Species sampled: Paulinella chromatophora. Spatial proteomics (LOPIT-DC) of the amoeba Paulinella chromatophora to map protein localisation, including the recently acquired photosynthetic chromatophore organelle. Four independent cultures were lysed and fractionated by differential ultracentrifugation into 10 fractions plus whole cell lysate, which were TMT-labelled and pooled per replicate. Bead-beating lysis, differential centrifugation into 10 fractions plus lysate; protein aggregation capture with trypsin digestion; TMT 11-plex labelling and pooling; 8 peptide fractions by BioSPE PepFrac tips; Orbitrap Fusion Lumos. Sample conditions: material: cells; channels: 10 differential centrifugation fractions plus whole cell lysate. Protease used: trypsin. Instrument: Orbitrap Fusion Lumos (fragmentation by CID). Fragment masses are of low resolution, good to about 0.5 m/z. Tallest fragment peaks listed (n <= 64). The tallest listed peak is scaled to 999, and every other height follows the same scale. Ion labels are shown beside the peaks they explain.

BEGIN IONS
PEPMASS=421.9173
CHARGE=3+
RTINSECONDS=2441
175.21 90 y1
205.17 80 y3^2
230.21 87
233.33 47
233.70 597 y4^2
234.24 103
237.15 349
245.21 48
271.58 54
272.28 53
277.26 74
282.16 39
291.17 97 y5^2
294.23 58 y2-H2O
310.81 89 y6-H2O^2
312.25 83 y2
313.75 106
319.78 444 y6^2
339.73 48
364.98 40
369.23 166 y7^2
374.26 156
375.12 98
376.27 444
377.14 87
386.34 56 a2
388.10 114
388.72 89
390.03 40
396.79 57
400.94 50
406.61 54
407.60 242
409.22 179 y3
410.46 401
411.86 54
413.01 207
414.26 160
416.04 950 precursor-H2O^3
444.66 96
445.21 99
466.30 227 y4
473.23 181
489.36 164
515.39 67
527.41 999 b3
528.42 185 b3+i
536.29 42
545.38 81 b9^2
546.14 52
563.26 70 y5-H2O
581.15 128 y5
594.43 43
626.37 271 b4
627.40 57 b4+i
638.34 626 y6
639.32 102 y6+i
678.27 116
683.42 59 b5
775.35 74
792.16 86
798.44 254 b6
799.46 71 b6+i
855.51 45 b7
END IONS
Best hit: (tmt)-LALVGDGPHR (secure)
Modifications: a TMT 6/10/11-plex tag on the N-terminus
Explained intensity: 58%
Bonds covered: 7 of 9
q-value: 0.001
Protein match: SqdX (PCC_0430, B1X4K0)
Residues: 230-239